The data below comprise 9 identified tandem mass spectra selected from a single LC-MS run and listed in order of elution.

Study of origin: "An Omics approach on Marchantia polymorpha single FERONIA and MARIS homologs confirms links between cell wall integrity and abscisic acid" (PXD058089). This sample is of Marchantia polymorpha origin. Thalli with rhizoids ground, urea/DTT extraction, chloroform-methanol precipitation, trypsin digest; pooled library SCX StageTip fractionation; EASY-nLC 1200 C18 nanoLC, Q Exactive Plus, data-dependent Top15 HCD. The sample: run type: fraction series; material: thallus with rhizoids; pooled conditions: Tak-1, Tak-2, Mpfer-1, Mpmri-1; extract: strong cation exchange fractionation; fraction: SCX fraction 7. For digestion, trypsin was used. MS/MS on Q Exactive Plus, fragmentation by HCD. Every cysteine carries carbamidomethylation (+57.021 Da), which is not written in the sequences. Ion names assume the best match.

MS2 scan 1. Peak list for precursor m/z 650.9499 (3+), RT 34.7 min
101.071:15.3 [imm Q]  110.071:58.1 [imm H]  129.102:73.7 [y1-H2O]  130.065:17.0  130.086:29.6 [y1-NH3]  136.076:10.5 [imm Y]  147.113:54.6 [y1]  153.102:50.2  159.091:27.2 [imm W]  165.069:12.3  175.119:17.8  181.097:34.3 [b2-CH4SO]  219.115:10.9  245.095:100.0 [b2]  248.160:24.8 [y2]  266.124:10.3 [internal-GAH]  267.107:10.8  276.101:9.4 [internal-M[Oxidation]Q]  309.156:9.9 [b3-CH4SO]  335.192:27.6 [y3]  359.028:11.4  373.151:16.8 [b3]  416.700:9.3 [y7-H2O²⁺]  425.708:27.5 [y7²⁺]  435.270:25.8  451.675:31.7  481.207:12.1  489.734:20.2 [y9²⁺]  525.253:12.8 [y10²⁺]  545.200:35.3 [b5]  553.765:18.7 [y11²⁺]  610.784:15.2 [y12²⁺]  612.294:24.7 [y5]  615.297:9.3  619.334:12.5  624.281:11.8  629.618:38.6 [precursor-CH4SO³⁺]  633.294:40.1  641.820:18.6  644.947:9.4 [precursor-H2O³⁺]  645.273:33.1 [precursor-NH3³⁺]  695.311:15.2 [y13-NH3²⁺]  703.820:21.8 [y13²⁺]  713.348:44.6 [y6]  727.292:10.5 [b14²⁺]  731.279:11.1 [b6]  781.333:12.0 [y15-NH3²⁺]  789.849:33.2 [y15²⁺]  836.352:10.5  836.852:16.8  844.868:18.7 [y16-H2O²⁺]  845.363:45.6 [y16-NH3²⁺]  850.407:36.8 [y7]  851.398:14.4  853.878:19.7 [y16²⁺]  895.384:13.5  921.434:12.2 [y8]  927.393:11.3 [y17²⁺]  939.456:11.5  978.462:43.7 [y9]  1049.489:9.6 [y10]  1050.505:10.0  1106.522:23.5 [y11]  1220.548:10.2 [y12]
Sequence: PM[Oxidation]QGDWNGAGAHTNYSTK
Match probability: 98%
Calculated mass: 1949.8326 Da | Precursor error: -2.4 ppm

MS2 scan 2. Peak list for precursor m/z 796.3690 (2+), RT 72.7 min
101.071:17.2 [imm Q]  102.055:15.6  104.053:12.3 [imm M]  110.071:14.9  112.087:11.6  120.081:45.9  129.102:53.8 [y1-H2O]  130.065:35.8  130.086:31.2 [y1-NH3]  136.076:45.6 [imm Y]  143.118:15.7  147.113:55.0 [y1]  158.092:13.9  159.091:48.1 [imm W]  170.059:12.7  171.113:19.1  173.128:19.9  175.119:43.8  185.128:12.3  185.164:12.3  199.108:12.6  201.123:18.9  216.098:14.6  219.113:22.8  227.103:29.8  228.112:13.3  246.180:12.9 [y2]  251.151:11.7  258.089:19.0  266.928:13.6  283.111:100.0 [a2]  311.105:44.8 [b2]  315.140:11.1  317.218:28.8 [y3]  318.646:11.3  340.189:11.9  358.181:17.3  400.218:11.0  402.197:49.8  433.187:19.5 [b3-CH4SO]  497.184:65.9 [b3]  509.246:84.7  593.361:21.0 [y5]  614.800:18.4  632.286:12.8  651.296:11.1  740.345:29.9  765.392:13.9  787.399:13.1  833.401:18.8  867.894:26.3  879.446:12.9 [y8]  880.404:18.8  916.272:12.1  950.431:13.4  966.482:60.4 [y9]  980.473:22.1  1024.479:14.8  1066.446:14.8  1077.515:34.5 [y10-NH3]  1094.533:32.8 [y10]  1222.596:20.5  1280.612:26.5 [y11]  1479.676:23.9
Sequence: M[Oxidation]YWQSNGDYLAVK selected as M+1
Match probability: 99%
Calculated mass: 1589.7184 Da

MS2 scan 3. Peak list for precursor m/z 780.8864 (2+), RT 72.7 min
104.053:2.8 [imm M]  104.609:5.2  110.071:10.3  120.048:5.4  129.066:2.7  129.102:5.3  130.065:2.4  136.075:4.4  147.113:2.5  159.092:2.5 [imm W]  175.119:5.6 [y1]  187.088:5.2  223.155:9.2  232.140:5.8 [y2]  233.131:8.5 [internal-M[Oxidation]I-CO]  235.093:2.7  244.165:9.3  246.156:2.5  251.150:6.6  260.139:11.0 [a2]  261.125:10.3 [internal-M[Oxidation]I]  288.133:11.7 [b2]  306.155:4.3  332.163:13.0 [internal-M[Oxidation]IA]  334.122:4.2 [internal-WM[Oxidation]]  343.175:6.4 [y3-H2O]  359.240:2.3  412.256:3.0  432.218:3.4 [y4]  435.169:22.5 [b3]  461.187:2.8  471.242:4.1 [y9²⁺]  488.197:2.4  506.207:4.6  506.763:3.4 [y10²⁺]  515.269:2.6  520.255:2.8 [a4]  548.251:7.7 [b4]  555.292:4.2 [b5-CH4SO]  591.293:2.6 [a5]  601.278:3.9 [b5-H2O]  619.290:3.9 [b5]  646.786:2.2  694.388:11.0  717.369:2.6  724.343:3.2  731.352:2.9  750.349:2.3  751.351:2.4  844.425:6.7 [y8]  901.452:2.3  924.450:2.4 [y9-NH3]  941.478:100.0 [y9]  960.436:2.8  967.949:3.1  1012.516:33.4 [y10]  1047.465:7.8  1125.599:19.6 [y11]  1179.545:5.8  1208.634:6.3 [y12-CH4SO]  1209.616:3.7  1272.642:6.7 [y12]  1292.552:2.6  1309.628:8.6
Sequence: TWM[Oxidation]IAPGNLQAEGR selected as M+1
Match probability: 98%
Calculated mass: 1558.7562 Da

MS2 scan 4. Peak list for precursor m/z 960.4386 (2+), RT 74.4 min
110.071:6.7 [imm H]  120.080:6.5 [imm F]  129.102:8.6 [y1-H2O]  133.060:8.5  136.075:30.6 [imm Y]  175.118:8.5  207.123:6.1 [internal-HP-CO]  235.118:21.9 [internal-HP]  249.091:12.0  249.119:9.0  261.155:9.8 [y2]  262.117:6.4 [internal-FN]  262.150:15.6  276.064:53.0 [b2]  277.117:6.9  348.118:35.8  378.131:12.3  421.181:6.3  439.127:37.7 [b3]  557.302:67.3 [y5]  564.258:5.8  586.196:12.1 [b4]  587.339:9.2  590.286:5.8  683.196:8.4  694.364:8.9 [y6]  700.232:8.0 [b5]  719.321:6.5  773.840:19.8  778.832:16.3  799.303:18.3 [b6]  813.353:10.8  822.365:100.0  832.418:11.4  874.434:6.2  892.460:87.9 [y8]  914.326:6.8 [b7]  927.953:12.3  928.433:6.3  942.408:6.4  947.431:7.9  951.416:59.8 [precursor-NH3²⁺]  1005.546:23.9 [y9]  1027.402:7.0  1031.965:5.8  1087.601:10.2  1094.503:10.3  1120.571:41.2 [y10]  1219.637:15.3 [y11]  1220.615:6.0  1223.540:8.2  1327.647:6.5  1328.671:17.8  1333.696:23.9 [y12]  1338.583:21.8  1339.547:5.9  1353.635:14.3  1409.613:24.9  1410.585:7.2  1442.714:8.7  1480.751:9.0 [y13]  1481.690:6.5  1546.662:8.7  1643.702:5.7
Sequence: DCYFNVDIPTHPAQNK selected as M+1
Match probability: 99%
Calculated mass: 1917.8679 Da

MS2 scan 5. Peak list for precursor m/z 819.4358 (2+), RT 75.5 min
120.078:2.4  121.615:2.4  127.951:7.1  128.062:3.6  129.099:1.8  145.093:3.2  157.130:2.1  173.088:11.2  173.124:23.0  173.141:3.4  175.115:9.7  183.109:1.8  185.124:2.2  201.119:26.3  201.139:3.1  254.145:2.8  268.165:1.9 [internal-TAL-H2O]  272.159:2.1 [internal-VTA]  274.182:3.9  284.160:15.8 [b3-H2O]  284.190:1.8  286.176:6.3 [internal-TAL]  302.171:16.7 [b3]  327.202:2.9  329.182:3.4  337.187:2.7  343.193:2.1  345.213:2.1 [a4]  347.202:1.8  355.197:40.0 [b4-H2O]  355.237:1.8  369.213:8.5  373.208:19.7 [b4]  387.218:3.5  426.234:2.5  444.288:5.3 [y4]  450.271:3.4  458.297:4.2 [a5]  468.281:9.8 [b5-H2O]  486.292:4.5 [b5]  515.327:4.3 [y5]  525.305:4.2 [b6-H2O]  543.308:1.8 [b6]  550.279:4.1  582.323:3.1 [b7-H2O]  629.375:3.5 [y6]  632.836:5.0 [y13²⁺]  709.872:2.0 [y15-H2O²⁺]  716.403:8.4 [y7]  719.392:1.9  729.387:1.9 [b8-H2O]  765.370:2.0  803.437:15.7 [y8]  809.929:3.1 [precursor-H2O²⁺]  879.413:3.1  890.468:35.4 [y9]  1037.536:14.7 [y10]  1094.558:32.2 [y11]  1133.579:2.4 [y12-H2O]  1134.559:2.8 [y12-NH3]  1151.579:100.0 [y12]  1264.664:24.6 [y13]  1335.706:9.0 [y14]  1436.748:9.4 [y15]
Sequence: TVTALGGFSSSNAGLVR selected as M+1
Match probability: 99%
Calculated mass: 1635.8580 Da

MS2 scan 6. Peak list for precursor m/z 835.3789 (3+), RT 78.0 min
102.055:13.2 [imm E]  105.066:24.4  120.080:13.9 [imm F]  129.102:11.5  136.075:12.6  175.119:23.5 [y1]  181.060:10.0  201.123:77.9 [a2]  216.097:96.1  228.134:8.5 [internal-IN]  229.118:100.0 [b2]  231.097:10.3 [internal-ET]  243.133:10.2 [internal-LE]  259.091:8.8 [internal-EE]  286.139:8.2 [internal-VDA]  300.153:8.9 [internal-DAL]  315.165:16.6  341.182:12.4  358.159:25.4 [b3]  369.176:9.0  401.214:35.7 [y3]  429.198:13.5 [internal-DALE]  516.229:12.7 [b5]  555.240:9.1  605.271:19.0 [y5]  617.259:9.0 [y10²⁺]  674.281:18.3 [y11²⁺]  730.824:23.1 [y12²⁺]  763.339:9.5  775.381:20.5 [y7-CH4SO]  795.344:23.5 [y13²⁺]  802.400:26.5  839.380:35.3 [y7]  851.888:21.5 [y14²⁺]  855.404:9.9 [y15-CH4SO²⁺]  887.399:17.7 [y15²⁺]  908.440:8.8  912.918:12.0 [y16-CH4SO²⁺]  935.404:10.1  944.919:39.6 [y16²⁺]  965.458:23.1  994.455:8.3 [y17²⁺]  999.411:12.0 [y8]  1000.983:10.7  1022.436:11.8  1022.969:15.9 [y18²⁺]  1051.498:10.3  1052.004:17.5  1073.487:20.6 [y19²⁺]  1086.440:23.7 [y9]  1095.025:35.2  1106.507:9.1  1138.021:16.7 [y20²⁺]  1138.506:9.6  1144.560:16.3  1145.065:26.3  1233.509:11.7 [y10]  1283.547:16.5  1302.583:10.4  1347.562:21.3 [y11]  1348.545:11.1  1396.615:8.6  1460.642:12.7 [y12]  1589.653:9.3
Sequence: VEETGVDALEINFSCPHGM[Oxidation]PER selected as M+1
Match probability: 99%
Calculated mass: 2502.1155 Da

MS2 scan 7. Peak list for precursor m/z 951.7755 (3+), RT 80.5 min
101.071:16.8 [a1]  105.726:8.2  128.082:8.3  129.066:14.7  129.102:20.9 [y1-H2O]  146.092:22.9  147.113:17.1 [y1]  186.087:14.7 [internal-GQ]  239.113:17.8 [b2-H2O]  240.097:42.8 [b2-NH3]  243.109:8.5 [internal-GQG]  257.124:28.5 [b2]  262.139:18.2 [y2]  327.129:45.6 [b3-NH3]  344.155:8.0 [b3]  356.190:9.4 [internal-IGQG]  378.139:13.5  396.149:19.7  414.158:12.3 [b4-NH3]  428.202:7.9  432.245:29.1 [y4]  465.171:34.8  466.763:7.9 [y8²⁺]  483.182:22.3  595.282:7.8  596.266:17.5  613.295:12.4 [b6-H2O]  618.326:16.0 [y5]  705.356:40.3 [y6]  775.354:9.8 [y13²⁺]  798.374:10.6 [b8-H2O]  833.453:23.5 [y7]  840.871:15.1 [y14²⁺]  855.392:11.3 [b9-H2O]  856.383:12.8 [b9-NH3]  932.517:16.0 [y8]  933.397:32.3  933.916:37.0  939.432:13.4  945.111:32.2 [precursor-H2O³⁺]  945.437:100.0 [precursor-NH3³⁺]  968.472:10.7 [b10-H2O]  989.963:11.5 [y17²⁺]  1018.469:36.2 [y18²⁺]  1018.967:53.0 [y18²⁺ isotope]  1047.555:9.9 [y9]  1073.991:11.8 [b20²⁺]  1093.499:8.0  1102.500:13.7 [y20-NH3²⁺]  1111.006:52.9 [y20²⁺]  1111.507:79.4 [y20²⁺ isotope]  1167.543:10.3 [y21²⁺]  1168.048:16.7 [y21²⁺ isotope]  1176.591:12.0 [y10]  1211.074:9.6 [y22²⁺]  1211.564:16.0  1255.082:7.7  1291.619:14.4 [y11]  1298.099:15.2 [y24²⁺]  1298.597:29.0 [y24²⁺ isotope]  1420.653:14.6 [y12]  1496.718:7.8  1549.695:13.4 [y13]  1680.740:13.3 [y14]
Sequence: QQSSSIGQGLGQMEEDEDVKSWGLDK selected as M+2
Match probability: 99%
Calculated mass: 2850.2978 Da

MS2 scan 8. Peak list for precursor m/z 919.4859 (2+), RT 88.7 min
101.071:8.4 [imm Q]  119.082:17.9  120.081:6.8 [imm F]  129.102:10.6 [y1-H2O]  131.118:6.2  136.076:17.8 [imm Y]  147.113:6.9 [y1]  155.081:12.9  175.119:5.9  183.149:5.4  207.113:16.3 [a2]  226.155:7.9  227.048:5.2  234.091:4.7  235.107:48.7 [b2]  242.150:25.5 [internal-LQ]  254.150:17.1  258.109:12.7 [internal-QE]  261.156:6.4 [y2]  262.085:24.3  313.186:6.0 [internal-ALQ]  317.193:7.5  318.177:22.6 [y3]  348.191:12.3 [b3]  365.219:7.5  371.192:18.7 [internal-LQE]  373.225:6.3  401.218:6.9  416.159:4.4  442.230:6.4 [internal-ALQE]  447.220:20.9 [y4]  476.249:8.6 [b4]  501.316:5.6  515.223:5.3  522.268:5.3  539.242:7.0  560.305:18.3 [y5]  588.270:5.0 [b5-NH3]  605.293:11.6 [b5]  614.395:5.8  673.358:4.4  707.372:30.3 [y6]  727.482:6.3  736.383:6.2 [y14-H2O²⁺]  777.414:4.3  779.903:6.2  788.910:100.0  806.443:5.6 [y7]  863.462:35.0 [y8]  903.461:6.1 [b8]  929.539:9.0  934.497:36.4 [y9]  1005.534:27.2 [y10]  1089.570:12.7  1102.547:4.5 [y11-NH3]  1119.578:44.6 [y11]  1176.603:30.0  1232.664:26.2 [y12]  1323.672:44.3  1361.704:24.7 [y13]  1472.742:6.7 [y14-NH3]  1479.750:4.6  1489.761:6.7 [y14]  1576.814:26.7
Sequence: YALQELNAAGVFLEGNK selected as M+1
Match probability: 90%
Calculated mass: 1835.9418 Da

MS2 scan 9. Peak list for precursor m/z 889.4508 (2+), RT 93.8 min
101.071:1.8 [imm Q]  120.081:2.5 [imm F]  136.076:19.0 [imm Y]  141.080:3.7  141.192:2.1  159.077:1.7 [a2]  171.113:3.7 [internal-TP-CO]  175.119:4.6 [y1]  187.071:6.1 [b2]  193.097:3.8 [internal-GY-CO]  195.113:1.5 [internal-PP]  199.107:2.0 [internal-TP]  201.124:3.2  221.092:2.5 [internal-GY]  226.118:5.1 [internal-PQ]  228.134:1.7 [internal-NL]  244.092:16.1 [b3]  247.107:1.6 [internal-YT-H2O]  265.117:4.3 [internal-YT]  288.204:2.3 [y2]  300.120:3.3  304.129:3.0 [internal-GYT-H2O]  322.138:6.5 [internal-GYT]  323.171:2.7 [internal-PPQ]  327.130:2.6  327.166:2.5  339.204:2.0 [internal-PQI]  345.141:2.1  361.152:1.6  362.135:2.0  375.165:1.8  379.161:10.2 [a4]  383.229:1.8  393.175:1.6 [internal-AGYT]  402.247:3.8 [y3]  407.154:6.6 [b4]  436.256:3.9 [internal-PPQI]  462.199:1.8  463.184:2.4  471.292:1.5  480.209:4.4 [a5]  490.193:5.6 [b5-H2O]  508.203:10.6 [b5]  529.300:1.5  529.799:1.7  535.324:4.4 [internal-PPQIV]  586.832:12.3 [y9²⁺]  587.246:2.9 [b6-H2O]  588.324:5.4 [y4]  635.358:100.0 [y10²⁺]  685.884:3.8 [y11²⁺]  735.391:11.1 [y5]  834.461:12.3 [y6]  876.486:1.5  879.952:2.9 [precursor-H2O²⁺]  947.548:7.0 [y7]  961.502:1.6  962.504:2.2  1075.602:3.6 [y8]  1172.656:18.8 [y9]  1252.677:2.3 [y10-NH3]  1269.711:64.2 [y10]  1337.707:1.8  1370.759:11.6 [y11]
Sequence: DAGYTPPQIVFWNLR selected as M+1
Match probability: 90%
Calculated mass: 1775.8995 Da